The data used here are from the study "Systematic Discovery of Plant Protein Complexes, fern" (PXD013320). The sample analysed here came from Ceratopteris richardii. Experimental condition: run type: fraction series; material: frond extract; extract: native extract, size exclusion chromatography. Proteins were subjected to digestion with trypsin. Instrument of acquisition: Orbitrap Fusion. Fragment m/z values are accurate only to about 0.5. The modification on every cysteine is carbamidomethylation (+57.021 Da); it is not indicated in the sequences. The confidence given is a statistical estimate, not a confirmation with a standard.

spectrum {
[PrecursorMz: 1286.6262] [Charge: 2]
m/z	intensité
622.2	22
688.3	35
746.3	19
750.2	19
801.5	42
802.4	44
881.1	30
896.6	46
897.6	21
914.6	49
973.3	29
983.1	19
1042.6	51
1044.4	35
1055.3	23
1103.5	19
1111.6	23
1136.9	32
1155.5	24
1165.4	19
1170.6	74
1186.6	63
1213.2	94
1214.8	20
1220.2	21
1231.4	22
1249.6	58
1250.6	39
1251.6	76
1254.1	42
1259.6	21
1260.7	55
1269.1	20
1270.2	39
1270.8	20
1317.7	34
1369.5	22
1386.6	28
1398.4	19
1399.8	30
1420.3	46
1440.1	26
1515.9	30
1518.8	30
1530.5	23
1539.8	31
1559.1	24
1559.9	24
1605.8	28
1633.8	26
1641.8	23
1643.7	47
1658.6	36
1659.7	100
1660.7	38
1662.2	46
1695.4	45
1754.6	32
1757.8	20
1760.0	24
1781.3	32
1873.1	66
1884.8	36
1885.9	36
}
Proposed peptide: NSAGQEINVTCEVQQLLGNNEVR
Confidence: 0.99
Mods: only the fixed ones | Chemical formula: C104H174N34O40S | Monoisotopic mass: 2571.2347 Da | Explained intensity: 28% | Backbone bonds with an ion: 8 of 22 | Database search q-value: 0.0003 | Precursor neutral mass: 2571.238 Da | Stretches of unproven order: N1-S2, A3-I7, N8-V9, T10-V13, G18-R23
Fragment annotation: 688.3 -> y6; 801.5 -> y7; 914.6 -> y8; 1042.6 -> y9; 1170.6 -> y10; 1186.6 -> y21++; 1530.5 -> b14; 1641.8 -> b15-NH3 or y14-H2O; 1659.7 -> y14; 1660.7 -> y14 isotope; 1873.1 -> y16; 1884.8 -> b17; 1885.9 -> b17 isotope